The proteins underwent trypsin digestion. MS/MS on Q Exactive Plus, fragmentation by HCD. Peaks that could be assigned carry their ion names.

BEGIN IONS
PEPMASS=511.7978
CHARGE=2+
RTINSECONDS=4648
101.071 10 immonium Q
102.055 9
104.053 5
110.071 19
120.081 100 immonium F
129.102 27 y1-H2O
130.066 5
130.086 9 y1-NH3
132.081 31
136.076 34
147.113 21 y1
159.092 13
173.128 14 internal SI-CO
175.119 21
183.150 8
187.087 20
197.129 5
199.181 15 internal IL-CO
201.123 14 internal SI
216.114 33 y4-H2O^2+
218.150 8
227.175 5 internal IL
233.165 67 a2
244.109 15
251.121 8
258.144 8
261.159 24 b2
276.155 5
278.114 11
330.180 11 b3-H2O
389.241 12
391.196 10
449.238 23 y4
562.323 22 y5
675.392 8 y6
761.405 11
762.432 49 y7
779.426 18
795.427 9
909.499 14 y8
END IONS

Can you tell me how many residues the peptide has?
Residues: 9.

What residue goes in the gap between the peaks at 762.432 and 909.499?
The distance between the peaks is 147.067, which fits the residue mass of phenylalanine (F), 147.068.

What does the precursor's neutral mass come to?
1021.581 Da = 2 × (m/z − 1.00728).

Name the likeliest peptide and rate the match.
IFSILSQSK (0.99)

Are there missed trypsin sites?
No.